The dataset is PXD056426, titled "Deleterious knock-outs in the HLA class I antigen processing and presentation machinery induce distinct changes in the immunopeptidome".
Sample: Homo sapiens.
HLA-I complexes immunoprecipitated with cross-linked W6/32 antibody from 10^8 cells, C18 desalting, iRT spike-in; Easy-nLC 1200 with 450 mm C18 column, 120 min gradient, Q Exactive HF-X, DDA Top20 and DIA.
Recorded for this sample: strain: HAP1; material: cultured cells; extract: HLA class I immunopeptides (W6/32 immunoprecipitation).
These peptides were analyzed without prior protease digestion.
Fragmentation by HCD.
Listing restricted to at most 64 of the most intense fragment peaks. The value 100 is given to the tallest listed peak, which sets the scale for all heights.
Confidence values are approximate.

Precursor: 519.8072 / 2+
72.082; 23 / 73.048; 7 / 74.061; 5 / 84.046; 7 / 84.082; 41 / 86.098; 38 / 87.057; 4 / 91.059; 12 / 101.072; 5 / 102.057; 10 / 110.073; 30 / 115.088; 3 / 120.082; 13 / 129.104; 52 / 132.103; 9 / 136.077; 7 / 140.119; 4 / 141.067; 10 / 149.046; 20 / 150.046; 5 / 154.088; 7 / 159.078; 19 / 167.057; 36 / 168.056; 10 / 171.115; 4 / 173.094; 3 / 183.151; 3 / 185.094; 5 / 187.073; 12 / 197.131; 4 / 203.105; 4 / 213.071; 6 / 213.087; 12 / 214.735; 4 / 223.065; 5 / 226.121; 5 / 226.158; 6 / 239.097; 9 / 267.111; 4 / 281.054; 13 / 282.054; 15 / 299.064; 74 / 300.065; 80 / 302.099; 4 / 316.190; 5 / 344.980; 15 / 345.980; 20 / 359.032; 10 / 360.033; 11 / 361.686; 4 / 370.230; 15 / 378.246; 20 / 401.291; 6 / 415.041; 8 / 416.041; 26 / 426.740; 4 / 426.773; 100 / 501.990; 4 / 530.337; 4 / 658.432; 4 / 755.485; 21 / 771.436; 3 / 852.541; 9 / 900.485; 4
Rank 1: GEPPKEIRL, probability 99%
Molecular formula: C46H79N13O14
Explained intensity: 32%
Bonds covered: 6 of 8
Species: Homo sapiens
Peak identities: 132.103 [y1], 401.291 [y3], 530.337 [y4], 658.432 [y5], 755.485 [y6], 378.246 [y6²⁺], 852.541 [y7], 426.773 [y7²⁺], 187.073 [b2], 159.078 [a2], 84.046 [imm(E-H2O)], 84.082 [imm(K-NH3)], 86.098 [imm(L/I)], 102.057 [imm(E)]